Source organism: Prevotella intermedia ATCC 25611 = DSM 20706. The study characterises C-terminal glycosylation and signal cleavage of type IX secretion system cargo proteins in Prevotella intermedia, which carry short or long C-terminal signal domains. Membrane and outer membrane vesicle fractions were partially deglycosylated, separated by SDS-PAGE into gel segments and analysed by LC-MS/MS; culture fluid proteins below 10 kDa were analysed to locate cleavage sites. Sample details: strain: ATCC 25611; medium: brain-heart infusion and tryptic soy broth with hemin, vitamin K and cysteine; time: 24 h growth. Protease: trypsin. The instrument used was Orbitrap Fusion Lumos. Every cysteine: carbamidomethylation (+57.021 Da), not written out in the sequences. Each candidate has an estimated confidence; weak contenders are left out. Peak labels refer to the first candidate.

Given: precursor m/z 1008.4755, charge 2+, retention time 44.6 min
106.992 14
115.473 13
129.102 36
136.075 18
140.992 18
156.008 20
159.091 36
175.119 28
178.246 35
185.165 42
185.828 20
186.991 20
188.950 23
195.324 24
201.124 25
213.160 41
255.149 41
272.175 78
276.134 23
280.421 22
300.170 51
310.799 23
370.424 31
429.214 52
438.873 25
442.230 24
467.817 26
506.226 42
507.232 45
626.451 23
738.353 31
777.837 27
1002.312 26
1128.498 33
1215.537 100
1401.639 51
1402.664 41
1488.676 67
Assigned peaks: 175.119: y_1 | 738.353: y_6 | 1128.498: y_9 | 1215.537: y_10 | 1401.639: y_12 | 1488.676: y_13 | 300.170: b_2 | 429.214: b_3 | 272.175: a_2 | 136.075: Y immonium | 159.091: W immonium
Peptide: WLEVSSVSNFESYQANR
Match probability: 99%
Competing matches: none close
Mods: none; Formula: C89H130N24O30; Theoretical neutral mass: 2014.9385 Da; Error: -1.0 ppm; Matched intensity: 42%; Backbone bonds with an ion: 8 of 16; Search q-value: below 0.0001; Residues whose order the peaks leave open: W1-L2, S6-V7, N9-E11, S12-N16